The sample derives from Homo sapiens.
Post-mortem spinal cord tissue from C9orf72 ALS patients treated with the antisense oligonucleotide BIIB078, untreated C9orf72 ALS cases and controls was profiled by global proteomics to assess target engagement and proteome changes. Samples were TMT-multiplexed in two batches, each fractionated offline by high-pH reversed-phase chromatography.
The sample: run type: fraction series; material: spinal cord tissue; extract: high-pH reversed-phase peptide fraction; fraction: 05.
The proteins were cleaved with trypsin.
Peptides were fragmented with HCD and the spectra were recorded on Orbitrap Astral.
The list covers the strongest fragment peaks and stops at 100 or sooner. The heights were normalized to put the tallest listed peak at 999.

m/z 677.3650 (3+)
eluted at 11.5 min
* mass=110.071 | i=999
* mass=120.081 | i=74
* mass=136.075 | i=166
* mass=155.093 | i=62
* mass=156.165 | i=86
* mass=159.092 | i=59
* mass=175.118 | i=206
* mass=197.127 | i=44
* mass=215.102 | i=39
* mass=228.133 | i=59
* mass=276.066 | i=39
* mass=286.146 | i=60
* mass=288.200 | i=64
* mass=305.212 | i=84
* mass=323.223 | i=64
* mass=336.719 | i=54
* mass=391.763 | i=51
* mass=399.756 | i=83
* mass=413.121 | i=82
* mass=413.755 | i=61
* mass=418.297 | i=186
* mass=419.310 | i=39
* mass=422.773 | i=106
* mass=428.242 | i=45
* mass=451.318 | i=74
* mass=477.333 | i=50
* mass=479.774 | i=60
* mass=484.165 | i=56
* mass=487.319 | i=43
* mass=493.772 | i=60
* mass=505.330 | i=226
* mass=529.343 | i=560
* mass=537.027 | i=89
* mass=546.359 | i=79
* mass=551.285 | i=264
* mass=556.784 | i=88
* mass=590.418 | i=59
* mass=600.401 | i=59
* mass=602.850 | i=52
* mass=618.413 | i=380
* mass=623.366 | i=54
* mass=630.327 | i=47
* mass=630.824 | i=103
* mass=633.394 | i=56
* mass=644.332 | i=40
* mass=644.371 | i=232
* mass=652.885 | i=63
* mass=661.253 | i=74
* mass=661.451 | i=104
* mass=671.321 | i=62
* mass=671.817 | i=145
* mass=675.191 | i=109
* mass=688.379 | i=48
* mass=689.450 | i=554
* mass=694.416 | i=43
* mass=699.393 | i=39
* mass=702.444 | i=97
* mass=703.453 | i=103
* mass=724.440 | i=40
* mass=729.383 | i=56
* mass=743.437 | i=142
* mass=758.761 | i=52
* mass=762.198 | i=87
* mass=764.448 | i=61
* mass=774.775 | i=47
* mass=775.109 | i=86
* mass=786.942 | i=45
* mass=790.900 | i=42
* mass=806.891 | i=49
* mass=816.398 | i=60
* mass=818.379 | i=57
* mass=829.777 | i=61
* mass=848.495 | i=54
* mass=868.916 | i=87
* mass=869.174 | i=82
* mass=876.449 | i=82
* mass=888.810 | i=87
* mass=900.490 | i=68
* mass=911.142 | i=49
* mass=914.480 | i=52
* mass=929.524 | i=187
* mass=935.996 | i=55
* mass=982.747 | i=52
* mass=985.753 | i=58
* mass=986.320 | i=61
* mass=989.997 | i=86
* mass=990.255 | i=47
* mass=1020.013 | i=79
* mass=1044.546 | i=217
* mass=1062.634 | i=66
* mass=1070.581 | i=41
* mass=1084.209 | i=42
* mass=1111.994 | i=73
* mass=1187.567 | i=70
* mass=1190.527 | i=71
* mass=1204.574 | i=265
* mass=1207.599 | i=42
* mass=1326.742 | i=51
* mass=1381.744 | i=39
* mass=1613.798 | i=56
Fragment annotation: {"y1 +R": 175.12, "y2 +L": 288.20, "y5 +GLA": 529.34, "y6 +D": 644.37, "y7 +V": 743.44, "y8 +W": 929.52, "y9 +D": 1044.55, "y10 +C[+57.0215]": 1204.57, "y11 2+ +H": 671.32, "y14 2+ +SLA": 806.89, "b1 +[+304.2071]-L": 418.30, "b2 +S": 505.33, "b3 +L": 618.41, "b4 +A": 689.45, "b5 2+ +H": 413.76, "b6 2+ +C[+57.0215]": 493.77, "b7 2+ +D": 551.29, "b8 2+ +W": 644.33, "b2-H2O": 487.32, "b3-H2O": 600.40, "a2": 477.33, "a3": 590.42, "a4": 661.45, "int VD": 215.10, "int C[+57.0215]D": 276.07, "int HC[+57.0215]D": 413.12, "imm(H)": 110.07, "imm(W)": 159.09, "tag ion": 305.21}
Best match: [+304.2071]-LSLAHC[+57.0215]DWVDGLALR (prob. 99%)
Modified residues: a TMTpro tag on the N-terminus and carbamidomethylation on C6; Precursor mass error: -0.4 ppm; Share of listed intensity explained: 53%; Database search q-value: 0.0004; Organism: Homo sapiens; Neutral mass: 2029.073 Da; Residues the ladder does not order: G11-A13